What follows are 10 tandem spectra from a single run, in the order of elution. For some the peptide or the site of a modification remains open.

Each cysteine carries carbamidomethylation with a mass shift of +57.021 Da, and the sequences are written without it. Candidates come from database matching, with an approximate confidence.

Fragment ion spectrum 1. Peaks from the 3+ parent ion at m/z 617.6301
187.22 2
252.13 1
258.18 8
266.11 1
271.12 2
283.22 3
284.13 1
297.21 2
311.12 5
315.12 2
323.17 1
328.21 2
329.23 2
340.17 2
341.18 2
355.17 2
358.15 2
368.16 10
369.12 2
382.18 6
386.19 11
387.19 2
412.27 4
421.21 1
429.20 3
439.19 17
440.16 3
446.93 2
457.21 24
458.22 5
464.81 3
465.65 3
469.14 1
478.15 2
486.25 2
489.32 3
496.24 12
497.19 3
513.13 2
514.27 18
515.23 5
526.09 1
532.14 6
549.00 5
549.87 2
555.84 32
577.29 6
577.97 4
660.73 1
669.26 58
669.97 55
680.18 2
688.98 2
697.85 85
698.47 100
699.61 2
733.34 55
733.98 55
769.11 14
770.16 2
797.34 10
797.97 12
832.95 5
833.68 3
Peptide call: GEAGAAGPSGPAGPRGSP(ox)GER
Est. probability: 0.35
Alternatives: GEAGAAGPSGPAGP(ox)RGSPGER (0.15)
The peaks do not settle the modification site.
Neutral mass: 1849.868 Da
Peak identities, taking the likeliest candidate:
187.22 2 ?
252.13 1 ?
258.18 8 b3
266.11 1 ?
271.12 2 ?
283.22 3 ?
284.13 1 ?
297.21 2 ?
311.12 5 ?
315.12 2 b4
323.17 1 ?
328.21 2 ?
329.23 2 ?
340.17 2 ?
341.18 2 ?
355.17 2 ?
358.15 2 a5
368.16 10 b5-H2O
369.12 2 b5-H2O isotope
382.18 6 ?
386.19 11 b5
387.19 2 b5 isotope
412.27 4 ?
421.21 1 ?
429.20 3 a6
439.19 17 b6-H2O
440.16 3 b6-H2O isotope
446.93 2 ?
457.21 24 b6
458.22 5 b6 isotope
464.81 3 y9 2+
465.65 3 ?
469.14 1 ?
478.15 2 ?
486.25 2 a7
489.32 3 ?
496.24 12 b7-H2O
497.19 3 b7-H2O isotope
513.13 2 ?
514.27 18 b7
515.23 5 b7 isotope
526.09 1 ?
532.14 6 ?
549.00 5 y11 2+
549.87 2 ?
555.84 32 y19 3+
577.29 6 y12 2+
577.97 4 ?
660.73 1 ?
669.26 58 y14 2+
669.97 55 ?
680.18 2 ?
688.98 2 ?
697.85 85 y15 2+
698.47 100 ?
699.61 2 ?
733.34 55 y16 2+
733.98 55 ?
769.11 14 y17 2+
770.16 2 ?
797.34 10 y18 2+
797.97 12 ?
832.95 5 y19 2+
833.68 3 ?

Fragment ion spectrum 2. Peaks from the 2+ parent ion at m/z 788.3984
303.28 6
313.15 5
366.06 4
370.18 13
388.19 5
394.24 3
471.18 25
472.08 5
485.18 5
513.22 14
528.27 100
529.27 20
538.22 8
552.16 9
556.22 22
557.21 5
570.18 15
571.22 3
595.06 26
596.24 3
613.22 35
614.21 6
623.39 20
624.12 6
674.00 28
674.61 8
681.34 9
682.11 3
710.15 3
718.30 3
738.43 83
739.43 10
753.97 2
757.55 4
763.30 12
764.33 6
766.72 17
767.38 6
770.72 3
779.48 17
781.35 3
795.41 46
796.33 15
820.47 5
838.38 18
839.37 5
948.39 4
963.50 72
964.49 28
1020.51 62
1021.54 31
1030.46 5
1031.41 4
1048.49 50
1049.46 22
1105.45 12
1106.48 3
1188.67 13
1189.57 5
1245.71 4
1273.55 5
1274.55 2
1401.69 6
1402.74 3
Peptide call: (carb)-GETGPAGPAGPIGPAGAR
Est. probability: 0.85
Alternatives: none in contention
Formula: C66H106N22O23; Bond coverage: 13 of 17; Neutral mass: 1574.782 Da
Peak identities:
303.28 6 ?
313.15 5 b3-H2O
366.06 4 ?
370.18 13 b4-H2O
388.19 5 b4
394.24 3 ?
471.18 25 y5
472.08 5 y5 isotope
485.18 5 b5
513.22 14 ?
528.27 100 y6
529.27 20 y6 isotope
538.22 8 b6-H2O
552.16 9 ?
556.22 22 b6
557.21 5 b6 isotope
570.18 15 ?
571.22 3 ?
595.06 26 y14 2+
596.24 3 ?
613.22 35 b7
614.21 6 b7 isotope
623.39 20 y15 2+ or y7-H2O
624.12 6 ?
674.00 28 y16 2+
674.61 8 ?
681.34 9 ?
682.11 3 ?
710.15 3 b8
718.30 3 ?
738.43 83 y8
739.43 10 y8 isotope
753.97 2 ?
757.55 4 ?
763.30 12 b9-H2O
764.33 6 ?
766.72 17 ?
767.38 6 ?
770.72 3 ?
779.48 17 precursor-H2O 2+
781.35 3 b9
795.41 46 y9
796.33 15 y9 isotope
820.47 5 b10-H2O
838.38 18 b10
839.37 5 b10 isotope
948.39 4 ?
963.50 72 y11
964.49 28 y11 isotope
1020.51 62 y12
1021.54 31 y12 isotope
1030.46 5 b12-H2O
1031.41 4 b12-H2O isotope
1048.49 50 b12
1049.46 22 b12 isotope
1105.45 12 b13
1106.48 3 b13 isotope
1188.67 13 y14
1189.57 5 y14 isotope
1245.71 4 y15
1273.55 5 b15
1274.55 2 b15 isotope
1401.69 6 b17
1402.74 3 b17 isotope

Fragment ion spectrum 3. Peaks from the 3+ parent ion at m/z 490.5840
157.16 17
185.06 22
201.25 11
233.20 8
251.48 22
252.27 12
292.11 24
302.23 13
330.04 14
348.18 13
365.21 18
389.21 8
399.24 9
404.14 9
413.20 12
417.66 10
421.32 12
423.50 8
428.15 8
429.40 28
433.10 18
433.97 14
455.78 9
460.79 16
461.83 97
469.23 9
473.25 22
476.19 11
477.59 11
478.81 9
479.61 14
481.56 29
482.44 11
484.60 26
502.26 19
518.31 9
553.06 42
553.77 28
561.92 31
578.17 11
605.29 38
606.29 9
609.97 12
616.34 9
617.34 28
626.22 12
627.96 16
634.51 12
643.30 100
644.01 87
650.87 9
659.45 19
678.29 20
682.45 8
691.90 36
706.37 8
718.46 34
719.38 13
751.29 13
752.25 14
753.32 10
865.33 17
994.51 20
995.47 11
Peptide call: SPYQEFTDHLVK(+6)
Est. probability: 0.99
Alternatives: none in contention
Formula: C61[13C]6H98N16O21; Bond coverage: 11 of 11; Neutral mass: 1468.730 Da
Peak identities:
157.16 17 a2
185.06 22 b2
201.25 11 ?
233.20 8 ?
251.48 22 ?
252.27 12 ?
292.11 24 ?
302.23 13 ?
330.04 14 b3-H2O
348.18 13 b3 or y3-NH3
365.21 18 y3
389.21 8 ?
399.24 9 ?
404.14 9 ?
413.20 12 ?
417.66 10 ?
421.32 12 ?
423.50 8 ?
428.15 8 ?
429.40 28 ?
433.10 18 ?
433.97 14 ?
455.78 9 ?
460.79 16 ?
461.83 97 y11 3+
469.23 9 ?
473.25 22 ?
476.19 11 b4
477.59 11 ?
478.81 9 ?
479.61 14 ?
481.56 29 ?
482.44 11 ?
484.60 26 ?
502.26 19 y4
518.31 9 ?
553.06 42 b9 2+
553.77 28 ?
561.92 31 y9 2+
578.17 11 ?
605.29 38 b5
606.29 9 b5 isotope
609.97 12 b10 2+
616.34 9 ?
617.34 28 y5
626.22 12 ?
627.96 16 ?
634.51 12 ?
643.30 100 y10 2+
644.01 87 ?
650.87 9 ?
659.45 19 b11 2+
678.29 20 ?
682.45 8 ?
691.90 36 y11 2+
706.37 8 ?
718.46 34 y6
719.38 13 y6 isotope
751.29 13 ?
752.25 14 b6
753.32 10 ?
865.33 17 y7
994.51 20 y8
995.47 11 y8 isotope

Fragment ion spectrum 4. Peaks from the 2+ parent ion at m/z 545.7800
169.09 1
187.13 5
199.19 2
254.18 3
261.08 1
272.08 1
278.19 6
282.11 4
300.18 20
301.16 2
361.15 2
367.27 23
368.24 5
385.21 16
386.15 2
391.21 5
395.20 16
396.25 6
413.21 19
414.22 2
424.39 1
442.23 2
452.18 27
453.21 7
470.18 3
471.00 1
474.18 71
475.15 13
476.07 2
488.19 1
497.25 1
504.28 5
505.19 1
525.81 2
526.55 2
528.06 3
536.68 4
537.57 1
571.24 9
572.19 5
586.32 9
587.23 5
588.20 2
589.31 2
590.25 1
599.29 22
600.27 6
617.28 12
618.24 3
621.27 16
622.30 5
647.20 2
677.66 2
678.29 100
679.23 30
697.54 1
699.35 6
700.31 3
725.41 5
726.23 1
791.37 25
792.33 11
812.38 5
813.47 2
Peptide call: EGLIGFP(ox)GER
Est. probability: 0.90
Alternatives: none in contention
Formula: C48H75N13O16; Bond coverage: 6 of 9; Neutral mass: 1089.545 Da
Peak identities:
169.09 1 ?
187.13 5 b2
199.19 2 ?
254.18 3 ?
261.08 1 ?
272.08 1 ?
278.19 6 ?
282.11 4 b3-H2O
300.18 20 b3
301.16 2 ?
361.15 2 y3
367.27 23 ?
368.24 5 ?
385.21 16 a4
386.15 2 ?
391.21 5 ?
395.20 16 b4-H2O
396.25 6 ?
413.21 19 b4
414.22 2 b4 isotope
424.39 1 ?
442.23 2 ?
452.18 27 b5-H2O
453.21 7 b5-H2O isotope
470.18 3 b5
471.00 1 b5 isotope
474.18 71 y4
475.15 13 y4 isotope
476.07 2 ?
488.19 1 ?
497.25 1 ?
504.28 5 ?
505.19 1 ?
525.81 2 ?
526.55 2 ?
528.06 3 ?
536.68 4 ?
537.57 1 ?
571.24 9 ?
572.19 5 ?
586.32 9 ?
587.23 5 ?
588.20 2 ?
589.31 2 ?
590.25 1 ?
599.29 22 b6-H2O
600.27 6 b6-H2O isotope
617.28 12 b6
618.24 3 b6 isotope
621.27 16 y5
622.30 5 y5 isotope
647.20 2 ?
677.66 2 ?
678.29 100 y6
679.23 30 y6 isotope
697.54 1 ?
699.35 6 ?
700.31 3 ?
725.41 5 ?
726.23 1 ?
791.37 25 y7
792.33 11 y7 isotope
812.38 5 ?
813.47 2 ?

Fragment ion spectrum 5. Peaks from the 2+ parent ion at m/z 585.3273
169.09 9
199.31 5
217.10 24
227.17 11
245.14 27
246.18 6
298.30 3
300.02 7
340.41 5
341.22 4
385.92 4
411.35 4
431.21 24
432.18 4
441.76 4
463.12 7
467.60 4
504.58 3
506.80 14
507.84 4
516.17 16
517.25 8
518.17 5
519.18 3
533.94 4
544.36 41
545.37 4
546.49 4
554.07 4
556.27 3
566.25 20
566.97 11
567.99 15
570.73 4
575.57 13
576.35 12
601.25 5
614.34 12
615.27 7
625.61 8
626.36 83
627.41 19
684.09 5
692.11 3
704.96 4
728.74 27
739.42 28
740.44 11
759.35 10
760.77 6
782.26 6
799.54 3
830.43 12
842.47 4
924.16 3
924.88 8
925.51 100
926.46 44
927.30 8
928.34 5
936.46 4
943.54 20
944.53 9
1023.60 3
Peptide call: LMWIPVYGGK(+6)
Est. probability: 0.55
Alternatives: none in contention
Neutral mass: 1168.640 Da
Peak identities:
169.09 9 ?
199.31 5 ?
217.10 24 a2
227.17 11 b2-H2O
245.14 27 b2
246.18 6 ?
298.30 3 ?
300.02 7 ?
340.41 5 ?
341.22 4 ?
385.92 4 ?
411.35 4 ?
431.21 24 b3
432.18 4 b3 isotope
441.76 4 ?
463.12 7 ?
467.60 4 ?
504.58 3 ?
506.80 14 ?
507.84 4 ?
516.17 16 ?
517.25 8 ?
518.17 5 ?
519.18 3 ?
533.94 4 ?
544.36 41 b4
545.37 4 b4 isotope
546.49 4 ?
554.07 4 ?
556.27 3 ?
566.25 20 ?
566.97 11 ?
567.99 15 ?
570.73 4 ?
575.57 13 ?
576.35 12 ?
601.25 5 ?
614.34 12 ?
615.27 7 ?
625.61 8 ?
626.36 83 y6
627.41 19 y6 isotope
684.09 5 ?
692.11 3 ?
704.96 4 ?
728.74 27 ?
739.42 28 y7
740.44 11 b6
759.35 10 ?
760.77 6 ?
782.26 6 ?
799.54 3 ?
830.43 12 ?
842.47 4 ?
924.16 3 ?
924.88 8 ?
925.51 100 y8
926.46 44 y8 isotope
927.30 8 ?
928.34 5 ?
936.46 4 ?
943.54 20 ?
944.53 9 ?
1023.60 3 ?

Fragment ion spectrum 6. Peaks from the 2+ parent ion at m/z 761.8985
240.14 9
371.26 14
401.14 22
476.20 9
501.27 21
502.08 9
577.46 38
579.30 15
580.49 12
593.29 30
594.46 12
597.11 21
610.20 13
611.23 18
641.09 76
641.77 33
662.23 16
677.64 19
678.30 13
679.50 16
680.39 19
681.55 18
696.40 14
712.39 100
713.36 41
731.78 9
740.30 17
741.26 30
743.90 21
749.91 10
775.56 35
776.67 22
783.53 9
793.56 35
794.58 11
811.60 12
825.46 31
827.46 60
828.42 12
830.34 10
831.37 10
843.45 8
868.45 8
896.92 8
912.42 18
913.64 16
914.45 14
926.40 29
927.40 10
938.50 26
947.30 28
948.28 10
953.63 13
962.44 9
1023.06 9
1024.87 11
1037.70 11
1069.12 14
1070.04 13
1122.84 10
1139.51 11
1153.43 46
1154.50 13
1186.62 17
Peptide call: ELPAWVSFPDVEK(+6)
Est. probability: 0.90
Alternatives: none in contention
Formula: C66[13C]6H105N15O21; Bond coverage: 5 of 12; Neutral mass: 1521.782 Da
Peak identities:
240.14 9 ?
371.26 14 ?
401.14 22 ?
476.20 9 ?
501.27 21 ?
502.08 9 ?
577.46 38 ?
579.30 15 b5-H2O
580.49 12 ?
593.29 30 y5
594.46 12 y5 isotope
597.11 21 b5
610.20 13 ?
611.23 18 ?
641.09 76 y11 2+
641.77 33 ?
662.23 16 ?
677.64 19 ?
678.30 13 b6-H2O
679.50 16 ?
680.39 19 ?
681.55 18 ?
696.40 14 b6
712.39 100 ?
713.36 41 ?
731.78 9 ?
740.30 17 y6
741.26 30 ?
743.90 21 ?
749.91 10 ?
775.56 35 ?
776.67 22 ?
783.53 9 b7
793.56 35 ?
794.58 11 ?
811.60 12 ?
825.46 31 ?
827.46 60 y7
828.42 12 y7 isotope
830.34 10 ?
831.37 10 ?
843.45 8 ?
868.45 8 ?
896.92 8 ?
912.42 18 b8-H2O
913.64 16 ?
914.45 14 ?
926.40 29 y8
927.40 10 y8 isotope
938.50 26 ?
947.30 28 ?
948.28 10 ?
953.63 13 ?
962.44 9 ?
1023.06 9 ?
1024.87 11 ?
1037.70 11 ?
1069.12 14 ?
1070.04 13 ?
1122.84 10 ?
1139.51 11 ?
1153.43 46 ?
1154.50 13 ?
1186.62 17 ?

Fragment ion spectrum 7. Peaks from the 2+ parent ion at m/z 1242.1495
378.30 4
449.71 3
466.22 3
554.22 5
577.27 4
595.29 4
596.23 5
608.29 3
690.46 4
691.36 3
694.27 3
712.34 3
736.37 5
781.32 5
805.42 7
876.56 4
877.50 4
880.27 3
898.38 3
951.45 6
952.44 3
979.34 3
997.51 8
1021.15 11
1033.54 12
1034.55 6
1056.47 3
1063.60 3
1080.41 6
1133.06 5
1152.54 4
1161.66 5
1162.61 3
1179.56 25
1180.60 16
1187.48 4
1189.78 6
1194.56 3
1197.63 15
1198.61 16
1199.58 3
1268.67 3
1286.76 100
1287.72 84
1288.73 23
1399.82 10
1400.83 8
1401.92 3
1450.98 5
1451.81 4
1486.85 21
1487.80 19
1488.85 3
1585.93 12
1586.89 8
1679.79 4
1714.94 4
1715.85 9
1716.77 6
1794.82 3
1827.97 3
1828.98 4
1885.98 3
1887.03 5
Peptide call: GEVSAPDLEVSLPGVEVDIQAPGAK(+6)
Est. probability: 0.99
Alternatives: none in contention
Formula: C102[13C]6H177N27O39; Bond coverage: 12 of 24; Neutral mass: 2482.284 Da
Peak identities:
378.30 4 y4
449.71 3 ?
466.22 3 ?
554.22 5 ?
577.27 4 y6
595.29 4 y12 2+
596.23 5 ?
608.29 3 ?
690.46 4 y7
691.36 3 ?
694.27 3 ?
712.34 3 ?
736.37 5 ?
781.32 5 ?
805.42 7 y8
876.56 4 ?
877.50 4 ?
880.27 3 ?
898.38 3 b9
951.45 6 ?
952.44 3 ?
979.34 3 ?
997.51 8 b10
1021.15 11 ?
1033.54 12 y10
1034.55 6 y10 isotope
1056.47 3 a11
1063.60 3 ?
1080.41 6 ?
1133.06 5 ?
1152.54 4 ?
1161.66 5 ?
1162.61 3 ?
1179.56 25 b12-H2O
1180.60 16 b12-H2O isotope
1187.48 4 ?
1189.78 6 y12
1194.56 3 ?
1197.63 15 b12
1198.61 16 ?
1199.58 3 ?
1268.67 3 y13-H2O
1286.76 100 y13
1287.72 84 y13 isotope
1288.73 23 ?
1399.82 10 y14
1400.83 8 y14 isotope
1401.92 3 ?
1450.98 5 ?
1451.81 4 ?
1486.85 21 y15
1487.80 19 y15 isotope
1488.85 3 ?
1585.93 12 y16
1586.89 8 y16 isotope
1679.79 4 ?
1714.94 4 y17
1715.85 9 ?
1716.77 6 ?
1794.82 3 ?
1827.97 3 y18
1828.98 4 ?
1885.98 3 ?
1887.03 5 ?

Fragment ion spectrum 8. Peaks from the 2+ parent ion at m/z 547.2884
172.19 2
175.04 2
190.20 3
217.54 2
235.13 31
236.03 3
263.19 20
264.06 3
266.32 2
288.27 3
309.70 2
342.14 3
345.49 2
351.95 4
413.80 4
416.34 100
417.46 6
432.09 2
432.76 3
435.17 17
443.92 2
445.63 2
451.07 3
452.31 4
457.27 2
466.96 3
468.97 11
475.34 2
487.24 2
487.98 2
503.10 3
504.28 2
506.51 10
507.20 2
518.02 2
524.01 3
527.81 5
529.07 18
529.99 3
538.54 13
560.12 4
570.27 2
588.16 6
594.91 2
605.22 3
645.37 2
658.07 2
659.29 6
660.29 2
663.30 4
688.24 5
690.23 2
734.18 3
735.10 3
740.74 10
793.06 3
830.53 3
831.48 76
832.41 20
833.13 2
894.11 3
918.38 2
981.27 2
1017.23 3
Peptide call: DFPN(deam)LAFIR
Est. probability: 0.98
Alternatives: none in contention
Formula: C52H76N12O14; Bond coverage: 6 of 8; Neutral mass: 1092.562 Da
Peak identities:
172.19 2 ?
175.04 2 y1
190.20 3 ?
217.54 2 ?
235.13 31 a2
236.03 3 ?
263.19 20 b2
264.06 3 ?
266.32 2 ?
288.27 3 y2
309.70 2 ?
342.14 3 b3-H2O
345.49 2 ?
351.95 4 ?
413.80 4 ?
416.34 100 y7 2+
417.46 6 ?
432.09 2 ?
432.76 3 ?
435.17 17 y3
443.92 2 ?
445.63 2 ?
451.07 3 ?
452.31 4 ?
457.27 2 ?
466.96 3 ?
468.97 11 ?
475.34 2 b4
487.24 2 ?
487.98 2 ?
503.10 3 ?
504.28 2 ?
506.51 10 y4
507.20 2 ?
518.02 2 ?
524.01 3 ?
527.81 5 ?
529.07 18 ?
529.99 3 ?
538.54 13 precursor-H2O 2+
560.12 4 ?
570.27 2 b5-H2O
588.16 6 b5
594.91 2 ?
605.22 3 ?
645.37 2 ?
658.07 2 ?
659.29 6 b6
660.29 2 b6 isotope
663.30 4 ?
688.24 5 ?
690.23 2 ?
734.18 3 ?
735.10 3 ?
740.74 10 ?
793.06 3 ?
830.53 3 ?
831.48 76 y7
832.41 20 y7 isotope
833.13 2 ?
894.11 3 ?
918.38 2 ?
981.27 2 ?
1017.23 3 ?

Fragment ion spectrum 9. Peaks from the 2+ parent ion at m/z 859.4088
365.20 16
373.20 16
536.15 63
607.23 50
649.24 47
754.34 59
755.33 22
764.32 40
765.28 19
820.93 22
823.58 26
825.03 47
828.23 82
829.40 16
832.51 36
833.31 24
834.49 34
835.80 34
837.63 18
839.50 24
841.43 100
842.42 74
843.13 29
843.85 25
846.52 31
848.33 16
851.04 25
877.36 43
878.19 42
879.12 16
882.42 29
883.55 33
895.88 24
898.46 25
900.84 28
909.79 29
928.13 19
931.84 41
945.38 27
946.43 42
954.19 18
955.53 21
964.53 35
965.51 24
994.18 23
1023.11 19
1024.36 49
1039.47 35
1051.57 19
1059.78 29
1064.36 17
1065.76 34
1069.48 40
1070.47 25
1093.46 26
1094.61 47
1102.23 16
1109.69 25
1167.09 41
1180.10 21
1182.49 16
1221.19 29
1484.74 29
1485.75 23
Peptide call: (carb)-SLEYLDLSFNQMSK
Est. probability: 0.90
Alternatives: none in contention
Formula: C75H116N18O26S; Bond coverage: 9 of 13; Neutral mass: 1716.803 Da
Peak identities:
365.20 16 y3
373.20 16 b3
536.15 63 b4
607.23 50 y5
649.24 47 b5
754.34 59 y6
755.33 22 y6 isotope
764.32 40 b6
765.28 19 b6 isotope
820.93 22 ?
823.58 26 ?
825.03 47 ?
828.23 82 ?
829.40 16 ?
832.51 36 ?
833.31 24 ?
834.49 34 ?
835.80 34 ?
837.63 18 ?
839.50 24 ?
841.43 100 y7
842.42 74 ?
843.13 29 ?
843.85 25 ?
846.52 31 ?
848.33 16 ?
851.04 25 ?
877.36 43 b7
878.19 42 ?
879.12 16 ?
882.42 29 ?
883.55 33 ?
895.88 24 ?
898.46 25 ?
900.84 28 ?
909.79 29 ?
928.13 19 ?
931.84 41 ?
945.38 27 ?
946.43 42 b8-H2O
954.19 18 ?
955.53 21 ?
964.53 35 b8
965.51 24 b8 isotope
994.18 23 ?
1023.11 19 ?
1024.36 49 ?
1039.47 35 ?
1051.57 19 ?
1059.78 29 ?
1064.36 17 ?
1065.76 34 ?
1069.48 40 y9
1070.47 25 y9 isotope
1093.46 26 b9-H2O
1094.61 47 ?
1102.23 16 ?
1109.69 25 ?
1167.09 41 ?
1180.10 21 ?
1182.49 16 y10
1221.19 29 ?
1484.74 29 b12
1485.75 23 b12 isotope

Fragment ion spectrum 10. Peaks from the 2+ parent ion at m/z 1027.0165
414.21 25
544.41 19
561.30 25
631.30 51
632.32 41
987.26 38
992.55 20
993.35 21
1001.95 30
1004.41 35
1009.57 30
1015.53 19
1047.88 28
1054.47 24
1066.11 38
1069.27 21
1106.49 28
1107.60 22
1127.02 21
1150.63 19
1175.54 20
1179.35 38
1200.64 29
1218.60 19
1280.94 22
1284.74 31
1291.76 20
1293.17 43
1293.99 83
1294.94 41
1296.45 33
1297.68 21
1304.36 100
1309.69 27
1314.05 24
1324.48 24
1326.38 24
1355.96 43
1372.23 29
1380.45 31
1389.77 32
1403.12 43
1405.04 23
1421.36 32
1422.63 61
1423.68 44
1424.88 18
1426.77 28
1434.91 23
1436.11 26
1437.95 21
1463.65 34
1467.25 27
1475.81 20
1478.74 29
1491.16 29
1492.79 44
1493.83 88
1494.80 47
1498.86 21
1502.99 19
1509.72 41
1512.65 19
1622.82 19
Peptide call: (carb)-TSSLEPVFEEFISQLQR
Est. probability: 0.40
Alternatives: none in contention
Neutral mass: 2052.018 Da
Peak identities:
414.21 25 b4-H2O
544.41 19 y4
561.30 25 b5
631.30 51 y5
632.32 41 ?
987.26 38 ?
992.55 20 ?
993.35 21 ?
1001.95 30 ?
1004.41 35 ?
1009.57 30 ?
1015.53 19 b9-H2O
1047.88 28 ?
1054.47 24 ?
1066.11 38 ?
1069.27 21 ?
1106.49 28 ?
1107.60 22 ?
1127.02 21 ?
1150.63 19 ?
1175.54 20 ?
1179.35 38 ?
1200.64 29 ?
1218.60 19 ?
1280.94 22 ?
1284.74 31 ?
1291.76 20 ?
1293.17 43 ?
1293.99 83 ?
1294.94 41 ?
1296.45 33 y10
1297.68 21 ?
1304.36 100 ?
1309.69 27 b11
1314.05 24 ?
1324.48 24 ?
1326.38 24 ?
1355.96 43 ?
1372.23 29 ?
1380.45 31 ?
1389.77 32 ?
1403.12 43 ?
1405.04 23 ?
1421.36 32 ?
1422.63 61 b12
1423.68 44 b12 isotope
1424.88 18 ?
1426.77 28 ?
1434.91 23 ?
1436.11 26 ?
1437.95 21 ?
1463.65 34 ?
1467.25 27 ?
1475.81 20 y12-NH3
1478.74 29 ?
1491.16 29 ?
1492.79 44 y12
1493.83 88 ?
1494.80 47 ?
1498.86 21 ?
1502.99 19 ?
1509.72 41 b13
1512.65 19 ?
1622.82 19 ?

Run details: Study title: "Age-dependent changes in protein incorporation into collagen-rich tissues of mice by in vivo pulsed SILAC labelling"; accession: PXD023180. Species sampled: Mus musculus. Sample conditions: treatment: pulsed SILAC heavy lysine diet. Protein digestion was performed with trypsin. MS/MS fragmentation: CID. Fragment masses are of low resolution, good to about 0.5 m/z.